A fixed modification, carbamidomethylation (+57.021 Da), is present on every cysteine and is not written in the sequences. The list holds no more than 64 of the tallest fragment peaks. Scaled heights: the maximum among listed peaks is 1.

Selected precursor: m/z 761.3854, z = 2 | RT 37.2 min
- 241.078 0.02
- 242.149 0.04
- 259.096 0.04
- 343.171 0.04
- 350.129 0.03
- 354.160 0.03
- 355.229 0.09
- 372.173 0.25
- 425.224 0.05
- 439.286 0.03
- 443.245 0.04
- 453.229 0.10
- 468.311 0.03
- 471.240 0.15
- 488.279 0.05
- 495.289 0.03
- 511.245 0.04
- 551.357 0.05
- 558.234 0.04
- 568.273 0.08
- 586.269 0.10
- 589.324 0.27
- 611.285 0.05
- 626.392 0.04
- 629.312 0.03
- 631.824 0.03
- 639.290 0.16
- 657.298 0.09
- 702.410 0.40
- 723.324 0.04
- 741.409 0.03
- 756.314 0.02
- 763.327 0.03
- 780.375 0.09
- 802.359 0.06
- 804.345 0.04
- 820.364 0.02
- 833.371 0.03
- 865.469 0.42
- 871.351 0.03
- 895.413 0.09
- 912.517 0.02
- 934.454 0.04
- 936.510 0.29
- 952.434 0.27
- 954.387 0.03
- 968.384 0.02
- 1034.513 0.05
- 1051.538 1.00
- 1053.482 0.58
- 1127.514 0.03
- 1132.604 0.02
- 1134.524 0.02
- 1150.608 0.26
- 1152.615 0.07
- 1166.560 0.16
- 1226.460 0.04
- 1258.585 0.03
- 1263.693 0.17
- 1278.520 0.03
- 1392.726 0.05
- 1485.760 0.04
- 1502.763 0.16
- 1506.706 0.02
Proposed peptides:
#1 EELVDAYLTEIAR (confidence 0.99)
PTMs: none | Molecular formula: C67H108N16O24 | Calculated mass: 1520.7722 Da | Precursor mass error: -10.5 ppm | Matched intensity: 61% | Cleavages seen: 9 of 12 | Organism: Periconia digitata | Order not shown by the fragments: E10-R13
Peak identities: 241.08 -> b2-H2O | 259.10 -> b2 | 354.16 -> b3-H2O | 372.17 -> b3 | 443.25 -> a4 | 453.23 -> b4-H2O | 471.24 -> b4 | 488.28 -> y4 | 586.27 -> b5 | 589.32 -> y5 | 629.31 -> a6 | 639.29 -> b6-H2O | 657.30 -> b6 | 702.41 -> y6 | 802.36 -> b7-H2O | 820.36 -> b7 | 865.47 -> y7 | 936.51 -> y8 | 1034.51 -> b9 | 1051.54 -> y9 | 1132.60 -> y10-H2O | 1150.61 -> y10 | 1263.69 -> y11 | 1392.73 -> y12

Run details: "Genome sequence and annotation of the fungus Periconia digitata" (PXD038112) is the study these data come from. The material is from Periconia digitata. Sample details: strain: Y3 (CNCM I-4278); material: mycelium. The proteins underwent trypsin digestion. Run on timsTOF Pro.